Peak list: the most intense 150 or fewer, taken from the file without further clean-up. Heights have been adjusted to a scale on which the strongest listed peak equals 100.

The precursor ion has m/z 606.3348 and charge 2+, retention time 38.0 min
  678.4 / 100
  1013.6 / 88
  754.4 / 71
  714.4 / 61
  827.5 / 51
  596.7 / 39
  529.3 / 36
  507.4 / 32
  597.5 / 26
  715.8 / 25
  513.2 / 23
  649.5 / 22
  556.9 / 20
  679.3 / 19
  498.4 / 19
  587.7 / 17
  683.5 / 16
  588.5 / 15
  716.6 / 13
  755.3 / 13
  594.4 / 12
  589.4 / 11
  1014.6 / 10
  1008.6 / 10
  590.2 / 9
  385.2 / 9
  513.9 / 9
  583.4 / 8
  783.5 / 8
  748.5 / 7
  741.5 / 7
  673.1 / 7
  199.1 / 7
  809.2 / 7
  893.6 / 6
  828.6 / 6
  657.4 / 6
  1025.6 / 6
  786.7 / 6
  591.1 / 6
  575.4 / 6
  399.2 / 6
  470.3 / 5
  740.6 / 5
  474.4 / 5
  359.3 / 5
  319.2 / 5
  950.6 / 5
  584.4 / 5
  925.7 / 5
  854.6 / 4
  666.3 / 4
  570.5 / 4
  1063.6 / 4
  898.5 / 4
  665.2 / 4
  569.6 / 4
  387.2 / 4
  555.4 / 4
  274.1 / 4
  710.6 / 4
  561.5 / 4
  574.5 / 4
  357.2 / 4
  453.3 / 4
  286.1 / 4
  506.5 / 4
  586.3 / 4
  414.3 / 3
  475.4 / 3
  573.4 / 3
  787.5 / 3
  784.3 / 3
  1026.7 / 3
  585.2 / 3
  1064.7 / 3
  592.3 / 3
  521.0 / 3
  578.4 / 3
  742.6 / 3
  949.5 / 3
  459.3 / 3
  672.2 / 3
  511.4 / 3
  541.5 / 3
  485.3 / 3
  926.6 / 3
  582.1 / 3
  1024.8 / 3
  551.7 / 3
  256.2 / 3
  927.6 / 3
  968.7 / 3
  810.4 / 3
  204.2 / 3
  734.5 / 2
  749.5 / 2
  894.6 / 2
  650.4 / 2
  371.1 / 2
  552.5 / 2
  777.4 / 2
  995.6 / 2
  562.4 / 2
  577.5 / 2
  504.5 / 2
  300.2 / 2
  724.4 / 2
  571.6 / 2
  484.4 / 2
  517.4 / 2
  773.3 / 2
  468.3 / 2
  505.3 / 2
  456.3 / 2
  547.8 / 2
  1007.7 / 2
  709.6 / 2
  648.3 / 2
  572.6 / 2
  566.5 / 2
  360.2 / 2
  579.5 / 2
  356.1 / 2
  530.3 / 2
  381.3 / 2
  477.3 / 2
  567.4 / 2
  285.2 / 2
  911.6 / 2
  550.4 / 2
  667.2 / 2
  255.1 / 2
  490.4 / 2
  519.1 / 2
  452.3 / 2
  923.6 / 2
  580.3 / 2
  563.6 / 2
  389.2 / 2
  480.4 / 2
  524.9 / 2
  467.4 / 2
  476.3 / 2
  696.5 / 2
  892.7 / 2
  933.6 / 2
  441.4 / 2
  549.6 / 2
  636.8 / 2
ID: VVN(deam)ALGQPIDGK - 0.99
Calculated monoisotopic mass: 1210.6558 Da
Neutral mass: 1210.655 Da
Marked peaks: 1013.6 (y10) | 714.4 (y7) | 827.5 (y8) | 529.3 (y5) | 507.4 (y10^2+) | 556.9 (y11^2+) | 498.4 (b5) | 683.5 (b7) | 1014.6 (y10 iso1) | 1008.6 (b10) | 385.2 (b4) | 199.1 (b2) | 893.6 (b9) | 828.6 (y8 iso1) | 657.4 (y6) | 470.3 (a5) | 319.2 (y3) | 898.5 (y9) | 555.4 (b6) | 204.2 (y2) | 894.6 (b9 iso1) | 530.3 (y5 iso1)

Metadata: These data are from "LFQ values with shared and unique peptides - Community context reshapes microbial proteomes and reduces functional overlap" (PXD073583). Cell pellets sonicated, proteins separated by SDS-PAGE with in-gel digestion, or S-Trap plus basic pH reversed-phase fractionation for pairwise pellets; supernatants enriched with StrataClean beads then gel. C18 nanoLC, CID data-dependent MS/MS on LTQ Orbitrap, Velos Pro or Elite. Conditions of this sample: medium: YCFA medium. For digestion, trypsin was used. The peptide ions were fragmented by CID. The fragment scans are low resolution (about ±0.5 m/z).